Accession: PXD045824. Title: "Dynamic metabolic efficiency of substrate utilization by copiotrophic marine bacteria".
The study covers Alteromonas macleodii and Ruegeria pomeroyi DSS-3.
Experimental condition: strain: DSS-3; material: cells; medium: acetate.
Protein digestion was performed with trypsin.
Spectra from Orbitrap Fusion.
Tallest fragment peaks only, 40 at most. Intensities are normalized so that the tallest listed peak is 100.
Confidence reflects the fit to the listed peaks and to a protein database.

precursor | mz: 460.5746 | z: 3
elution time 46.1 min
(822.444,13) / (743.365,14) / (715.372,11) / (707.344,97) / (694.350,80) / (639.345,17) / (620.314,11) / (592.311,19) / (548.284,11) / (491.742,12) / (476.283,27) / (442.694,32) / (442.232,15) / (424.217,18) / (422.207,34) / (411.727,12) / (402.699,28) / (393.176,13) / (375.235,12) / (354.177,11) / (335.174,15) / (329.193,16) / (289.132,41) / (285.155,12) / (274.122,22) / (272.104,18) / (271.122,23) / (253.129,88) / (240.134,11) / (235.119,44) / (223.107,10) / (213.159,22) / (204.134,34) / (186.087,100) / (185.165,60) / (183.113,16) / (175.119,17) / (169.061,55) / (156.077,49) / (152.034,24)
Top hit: GQVLC(+57.02)KPGSVTPH
Assignment confidence: 99%
Formula: C59H98N18O18S; Bond coverage: 8 of 12; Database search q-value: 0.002; Source protein: Elongation factor Tu (tuf1, Q5LMR5); Protein positions: 287-299; Specificity: one end was not made by the enzyme; Order not shown by the fragments: G1-Q2, P7-V10
Peak labels: 156.077: y1 | 169.061: b2-NH3 | 186.087: b2 | 235.119: y2-H2O | 253.129: y2 | 285.155: b3 | 335.174: b6-NH3++ | 354.177: y3 | 411.727: y8++ | 442.232: int PGSVT | 491.742: y9++ | 548.284: y10++ | 694.350: y7 | 822.444: y8